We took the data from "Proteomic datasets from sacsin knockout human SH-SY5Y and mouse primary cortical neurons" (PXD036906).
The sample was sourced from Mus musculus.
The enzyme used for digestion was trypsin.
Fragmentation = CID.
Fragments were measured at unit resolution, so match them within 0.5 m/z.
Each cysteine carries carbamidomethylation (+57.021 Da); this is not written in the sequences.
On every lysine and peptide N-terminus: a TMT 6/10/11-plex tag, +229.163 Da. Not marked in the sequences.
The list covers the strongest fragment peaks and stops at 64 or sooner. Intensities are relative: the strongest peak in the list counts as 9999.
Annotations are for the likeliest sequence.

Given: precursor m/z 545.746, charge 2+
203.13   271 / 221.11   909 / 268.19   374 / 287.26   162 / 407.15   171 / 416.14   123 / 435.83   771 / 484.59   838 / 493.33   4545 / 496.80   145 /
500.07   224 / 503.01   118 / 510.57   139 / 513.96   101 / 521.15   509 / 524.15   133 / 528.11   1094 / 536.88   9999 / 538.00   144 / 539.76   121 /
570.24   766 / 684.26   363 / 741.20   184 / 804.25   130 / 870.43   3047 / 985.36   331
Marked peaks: 203.13 [y2-H2O], 221.11 [y2], 521.15 [y5], 536.88 [p-H2O++], 570.24 [b4], 684.26 [b5], 870.43 [b7], 985.36 [b8]
Candidate peptides:
- GPGENGEDS, firm
Mods: only the fixed ones; Formula: C40[13C]4H68N11[15N]O20; Matched intensity: 63%; Bonds covered: 4 of 8; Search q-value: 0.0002; Protein: Twinfilin-2 (Twf2, Q9Z0P5); Protein positions: 341-349; Protein's organism: Mus musculus; Neutral mass: 1089.477 Da